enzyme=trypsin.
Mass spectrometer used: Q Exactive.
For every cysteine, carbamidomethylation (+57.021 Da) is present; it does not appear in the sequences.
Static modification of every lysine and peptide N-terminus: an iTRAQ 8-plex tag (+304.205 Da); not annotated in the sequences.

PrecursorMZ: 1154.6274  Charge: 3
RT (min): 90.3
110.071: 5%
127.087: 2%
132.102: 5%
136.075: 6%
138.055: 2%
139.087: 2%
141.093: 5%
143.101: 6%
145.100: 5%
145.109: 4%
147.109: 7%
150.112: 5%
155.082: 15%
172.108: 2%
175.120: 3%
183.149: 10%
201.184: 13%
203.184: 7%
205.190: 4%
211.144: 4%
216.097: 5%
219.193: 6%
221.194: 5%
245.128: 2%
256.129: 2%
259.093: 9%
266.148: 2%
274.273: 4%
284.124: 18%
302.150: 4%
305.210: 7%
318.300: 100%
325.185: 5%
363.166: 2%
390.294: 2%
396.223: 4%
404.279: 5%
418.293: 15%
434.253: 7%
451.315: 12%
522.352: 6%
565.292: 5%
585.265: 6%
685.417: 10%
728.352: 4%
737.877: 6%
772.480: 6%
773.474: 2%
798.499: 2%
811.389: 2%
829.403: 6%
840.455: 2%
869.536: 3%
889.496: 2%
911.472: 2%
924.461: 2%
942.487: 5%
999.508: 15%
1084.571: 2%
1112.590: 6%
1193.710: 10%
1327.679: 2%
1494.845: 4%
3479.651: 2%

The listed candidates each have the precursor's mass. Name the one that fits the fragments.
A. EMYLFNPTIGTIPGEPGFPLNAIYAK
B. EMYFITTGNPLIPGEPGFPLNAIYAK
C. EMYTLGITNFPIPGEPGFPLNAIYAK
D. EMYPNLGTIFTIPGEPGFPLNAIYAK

C
How many b and y ions does each candidate match? 11 for A, 11 for B, 16 for C and 11 for D.

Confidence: very high
What each peak is: 136.075 Y immonium; 284.124 PGE internal; 302.150 PGF internal; 305.210 cleaved tag; 325.185 PLN internal; 363.166 TNF internal; 396.223 PLNA internal; 434.253 b1; 451.315 y1; 522.352 y2; 565.292 b2; 585.265 PGEPGF internal; 685.417 y3; 728.352 b3; 798.499 y4; 811.389 b4-H2O; 829.403 b4; 869.536 y5; 889.496 y14²⁺; 942.487 b5; 999.508 b6; 1112.590 b7; 1193.710 y8; 1327.679 b9; 1494.845 y11